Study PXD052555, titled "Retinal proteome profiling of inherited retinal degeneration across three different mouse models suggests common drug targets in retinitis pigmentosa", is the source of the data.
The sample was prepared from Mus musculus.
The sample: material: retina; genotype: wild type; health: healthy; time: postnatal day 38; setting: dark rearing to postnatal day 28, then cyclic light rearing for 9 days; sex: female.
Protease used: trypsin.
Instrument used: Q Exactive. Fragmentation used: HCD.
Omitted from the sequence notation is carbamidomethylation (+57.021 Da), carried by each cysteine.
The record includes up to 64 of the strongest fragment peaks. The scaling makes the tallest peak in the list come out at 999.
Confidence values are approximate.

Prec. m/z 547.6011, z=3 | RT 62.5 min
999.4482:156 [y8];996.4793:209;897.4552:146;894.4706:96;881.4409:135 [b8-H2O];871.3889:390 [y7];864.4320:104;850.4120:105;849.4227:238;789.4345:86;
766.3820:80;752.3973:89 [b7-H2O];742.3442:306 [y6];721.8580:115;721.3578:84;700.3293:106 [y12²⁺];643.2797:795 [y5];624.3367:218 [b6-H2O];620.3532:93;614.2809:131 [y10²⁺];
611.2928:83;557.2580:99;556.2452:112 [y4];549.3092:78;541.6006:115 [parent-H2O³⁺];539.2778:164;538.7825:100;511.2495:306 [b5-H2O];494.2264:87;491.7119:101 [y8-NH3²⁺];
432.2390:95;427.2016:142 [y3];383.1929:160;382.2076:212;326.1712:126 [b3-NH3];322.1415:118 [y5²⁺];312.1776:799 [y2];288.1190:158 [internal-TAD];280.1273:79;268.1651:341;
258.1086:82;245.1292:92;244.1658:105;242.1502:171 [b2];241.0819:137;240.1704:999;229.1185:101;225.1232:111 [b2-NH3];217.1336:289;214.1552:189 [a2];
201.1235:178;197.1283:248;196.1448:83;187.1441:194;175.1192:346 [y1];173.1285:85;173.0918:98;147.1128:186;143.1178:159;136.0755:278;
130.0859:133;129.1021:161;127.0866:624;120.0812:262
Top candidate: QLTADLQEVSEDHR [0.99]
Modified residues: none | Formula: C67H109N21O27 | Mass error: +0.8 ppm | Share of listed intensity explained: 41% | Bonds covered: 10 of 13